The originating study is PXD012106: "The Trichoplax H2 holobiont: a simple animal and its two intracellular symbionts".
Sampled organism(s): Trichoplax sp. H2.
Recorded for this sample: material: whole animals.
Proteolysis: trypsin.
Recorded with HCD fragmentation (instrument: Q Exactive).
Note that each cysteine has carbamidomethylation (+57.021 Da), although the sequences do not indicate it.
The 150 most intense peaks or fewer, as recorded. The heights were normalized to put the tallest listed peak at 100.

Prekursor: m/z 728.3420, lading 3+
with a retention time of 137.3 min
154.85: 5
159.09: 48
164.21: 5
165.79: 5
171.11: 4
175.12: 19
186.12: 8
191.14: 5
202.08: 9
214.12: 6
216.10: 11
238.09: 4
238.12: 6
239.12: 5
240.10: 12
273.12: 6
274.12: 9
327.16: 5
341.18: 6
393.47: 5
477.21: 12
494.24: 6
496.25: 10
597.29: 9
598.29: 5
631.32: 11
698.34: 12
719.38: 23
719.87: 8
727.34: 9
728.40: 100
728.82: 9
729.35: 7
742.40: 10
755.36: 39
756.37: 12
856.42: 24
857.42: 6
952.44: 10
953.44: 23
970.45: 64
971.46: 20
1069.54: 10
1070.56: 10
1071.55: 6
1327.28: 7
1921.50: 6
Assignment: QQGPTQSWSNVNTGTTGTYR (confidence 90%)
Formula: C91H139N29O34 | Calculated monoisotopic mass: 2182.0039 Da | Matched intensity: 59% | Backbone bonds with an ion: 7 of 19 | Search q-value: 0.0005 | Protein match: Uncharacterized protein (TRIADDRAFT_62006, B3SCK6) | Residues: 783-802 | Precursor neutral mass: 2182.004 Da | Residues the ladder does not order: Q1-V11, G17-Y19
Peak identities:
* 159.09 = imm. W
* 175.12 = y1
* 186.12 = int NV-28
* 202.08 = int SN
* 214.12 = int NV
* 216.10 = int QS
* 239.12 = b2-18
* 240.10 = b2-17
* 273.12 = int NTG
* 274.12 = int SW
* 327.16 = int PTQ
* 477.21 = y9-17^2
* 494.24 = b5-18
* 496.25 = y4
* 597.29 = y5
* 698.34 = y6
* 755.36 = y7
* 756.37 = y7 M+1
* 856.42 = y8
* 857.42 = y8 M+1
* 952.44 = y9-18
* 953.44 = y9-17
* 970.45 = y9
* 971.46 = y9 M+1